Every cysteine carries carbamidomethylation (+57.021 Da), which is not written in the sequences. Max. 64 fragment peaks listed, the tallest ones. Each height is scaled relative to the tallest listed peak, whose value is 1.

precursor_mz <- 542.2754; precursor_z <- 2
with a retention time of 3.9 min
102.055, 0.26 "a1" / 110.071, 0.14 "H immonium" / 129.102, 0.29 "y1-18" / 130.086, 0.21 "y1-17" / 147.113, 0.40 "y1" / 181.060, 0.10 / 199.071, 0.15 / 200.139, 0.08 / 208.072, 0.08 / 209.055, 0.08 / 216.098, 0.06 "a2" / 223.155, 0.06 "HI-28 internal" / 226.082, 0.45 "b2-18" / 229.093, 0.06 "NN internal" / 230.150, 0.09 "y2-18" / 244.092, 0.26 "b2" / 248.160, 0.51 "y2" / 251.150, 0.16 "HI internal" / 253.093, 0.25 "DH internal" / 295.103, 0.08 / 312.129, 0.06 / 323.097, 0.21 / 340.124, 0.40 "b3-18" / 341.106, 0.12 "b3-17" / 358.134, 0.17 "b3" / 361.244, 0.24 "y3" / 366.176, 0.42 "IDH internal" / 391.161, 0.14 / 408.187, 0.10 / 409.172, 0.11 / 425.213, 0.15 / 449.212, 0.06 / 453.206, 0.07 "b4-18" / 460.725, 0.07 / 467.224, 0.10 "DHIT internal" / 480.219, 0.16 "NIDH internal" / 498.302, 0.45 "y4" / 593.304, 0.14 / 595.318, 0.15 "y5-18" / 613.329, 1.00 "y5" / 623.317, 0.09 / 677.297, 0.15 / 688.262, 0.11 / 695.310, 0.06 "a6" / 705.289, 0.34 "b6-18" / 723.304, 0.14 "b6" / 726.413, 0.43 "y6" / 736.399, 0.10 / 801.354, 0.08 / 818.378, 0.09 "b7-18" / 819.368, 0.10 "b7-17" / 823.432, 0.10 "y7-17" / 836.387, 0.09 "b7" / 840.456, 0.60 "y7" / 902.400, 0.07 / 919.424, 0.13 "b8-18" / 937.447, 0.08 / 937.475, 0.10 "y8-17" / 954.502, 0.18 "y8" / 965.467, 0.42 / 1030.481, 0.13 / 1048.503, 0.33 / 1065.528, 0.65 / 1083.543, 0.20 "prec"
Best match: ENNIDHITK 0.99
Chemical formula: C45H74N14O17; Mass error: +0.6 ppm; Matched intensity: 70%; Cleavages seen: 8 of 8; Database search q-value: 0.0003; Order not fixed by the main ion series: none

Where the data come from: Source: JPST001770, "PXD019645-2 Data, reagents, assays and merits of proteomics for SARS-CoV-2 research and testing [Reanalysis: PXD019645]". Enzyme: trypsin. The instrument used was Orbitrap Fusion Lumos.